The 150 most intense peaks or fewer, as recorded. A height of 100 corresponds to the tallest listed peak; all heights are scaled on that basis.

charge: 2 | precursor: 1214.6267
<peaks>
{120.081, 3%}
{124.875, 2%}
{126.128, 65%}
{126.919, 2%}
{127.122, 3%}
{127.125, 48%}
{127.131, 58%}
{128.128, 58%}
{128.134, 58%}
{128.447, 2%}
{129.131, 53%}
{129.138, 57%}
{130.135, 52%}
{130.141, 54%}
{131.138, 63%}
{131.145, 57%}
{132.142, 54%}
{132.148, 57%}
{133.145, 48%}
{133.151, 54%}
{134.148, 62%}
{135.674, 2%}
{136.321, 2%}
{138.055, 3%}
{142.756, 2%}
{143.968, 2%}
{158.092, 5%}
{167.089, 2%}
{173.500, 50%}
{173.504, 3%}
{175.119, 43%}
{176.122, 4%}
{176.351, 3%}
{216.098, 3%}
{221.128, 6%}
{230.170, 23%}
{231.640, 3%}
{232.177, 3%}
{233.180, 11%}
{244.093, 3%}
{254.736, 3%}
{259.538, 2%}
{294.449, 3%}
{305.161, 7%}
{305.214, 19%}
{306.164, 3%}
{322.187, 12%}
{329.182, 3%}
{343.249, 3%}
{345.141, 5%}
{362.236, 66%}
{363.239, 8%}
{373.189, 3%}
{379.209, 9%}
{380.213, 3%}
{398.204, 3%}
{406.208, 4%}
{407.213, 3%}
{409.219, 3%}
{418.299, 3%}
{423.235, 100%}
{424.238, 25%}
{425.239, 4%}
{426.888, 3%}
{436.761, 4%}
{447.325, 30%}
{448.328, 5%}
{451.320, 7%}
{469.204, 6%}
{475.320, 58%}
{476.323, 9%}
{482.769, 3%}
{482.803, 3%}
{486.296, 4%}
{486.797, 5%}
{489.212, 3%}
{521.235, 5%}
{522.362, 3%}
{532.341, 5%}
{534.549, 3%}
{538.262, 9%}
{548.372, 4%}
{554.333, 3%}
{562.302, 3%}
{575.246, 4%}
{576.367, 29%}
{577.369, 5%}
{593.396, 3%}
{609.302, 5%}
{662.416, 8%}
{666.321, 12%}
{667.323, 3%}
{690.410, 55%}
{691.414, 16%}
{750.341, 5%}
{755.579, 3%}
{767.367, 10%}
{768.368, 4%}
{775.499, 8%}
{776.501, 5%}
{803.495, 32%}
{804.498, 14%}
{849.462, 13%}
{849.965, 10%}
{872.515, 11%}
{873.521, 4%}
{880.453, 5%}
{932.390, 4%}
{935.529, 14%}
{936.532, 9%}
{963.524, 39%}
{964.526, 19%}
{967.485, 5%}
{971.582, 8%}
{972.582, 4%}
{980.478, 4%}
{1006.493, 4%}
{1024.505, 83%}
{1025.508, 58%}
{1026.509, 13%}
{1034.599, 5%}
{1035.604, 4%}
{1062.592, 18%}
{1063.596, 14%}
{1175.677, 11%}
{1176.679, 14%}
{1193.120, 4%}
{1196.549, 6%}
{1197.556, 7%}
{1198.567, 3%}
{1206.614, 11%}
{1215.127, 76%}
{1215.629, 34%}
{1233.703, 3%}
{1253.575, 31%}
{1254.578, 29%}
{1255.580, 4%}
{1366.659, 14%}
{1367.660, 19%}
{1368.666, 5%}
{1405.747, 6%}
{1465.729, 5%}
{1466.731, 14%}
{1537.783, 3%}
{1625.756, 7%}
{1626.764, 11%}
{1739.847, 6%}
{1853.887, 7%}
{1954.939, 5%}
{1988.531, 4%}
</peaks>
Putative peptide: (tmtpro)-GITNLC(cam)VIGGDGSLTGADTFR
Confidence: 0.99
Mods: a TMTpro tag on the N-terminus and carbamidomethylation on C6
Molecular formula: C97[13C]7H171N27[15N]2O35S
Theoretical neutral mass: 2427.2389 Da
Mass error: -0.0 ppm
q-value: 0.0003
Protein: ATP-dependent 6-phosphofructokinase, muscle type (Pfkm, P47858)
Location: 109-129
Neutral mass: 2427.239 Da
Order not shown by the fragments: G10-D11
Peak identities:
120.081  F immonium
126.128  reporter ion
127.122  reporter ion
127.125  reporter ion
127.131  reporter ion
128.128  reporter ion
128.134  reporter ion
129.131  reporter ion
129.138  reporter ion
130.135  reporter ion
130.141  reporter ion
131.138  reporter ion
131.145  reporter ion
132.142  reporter ion
132.148  reporter ion
133.145  reporter ion
133.151  reporter ion
134.148  reporter ion
158.092  y1-NH3
175.119  y1
176.122  y1 isotope
216.098  int TN
244.093  int GAD
305.161  y2-NH3
305.214  intact tag
306.164  y2-NH3 isotope
322.187  y2
329.182  int ITN
345.141  int TGAD
362.236  b1
363.239  b1 isotope
373.189  int LC(cam)V
406.208  y3-NH3
423.235  y3
424.238  y3 isotope
425.239  y3 2nd isotope
447.325  a2
448.328  a2 isotope
475.320  b2
476.323  b2 isotope
489.212  int TNLC(cam)
521.235  y4-NH3
538.262  y4
548.372  a3
576.367  b3
577.369  b3 isotope
609.302  y5
662.416  a4
666.321  y6
667.323  y6 isotope
690.410  b4
691.414  b4 isotope
750.341  y7-NH3
767.367  y7
768.368  y7 isotope
775.499  a5
776.501  a5 isotope
803.495  b5
804.498  b5 isotope
880.453  y8
935.529  a6
936.532  a6 isotope
963.524  b6
964.526  b6 isotope
967.485  y9
1006.493  y10-H2O
1024.505  y10
1025.508  y10 isotope
1026.509  y10 2nd isotope
1034.599  a7
1035.604  a7 isotope
1062.592  b7
1063.596  b7 isotope
1175.677  b8
1176.679  b8 isotope
1196.549  y12
1197.556  y12 isotope
1198.567  y12 2nd isotope
1253.575  y13
1254.578  y13 isotope
1255.580  y13 2nd isotope
1366.659  y14
1367.660  y14 isotope
1368.666  y14 2nd isotope
1465.729  y15
1625.756  y16
1626.764  y16 isotope

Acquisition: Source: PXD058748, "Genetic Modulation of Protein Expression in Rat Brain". Taxonomy: Rattus norvegicus. Sample details: material: whole brain. The sample was digested using trypsin. Instrument and fragmentation method: Orbitrap Fusion, HCD.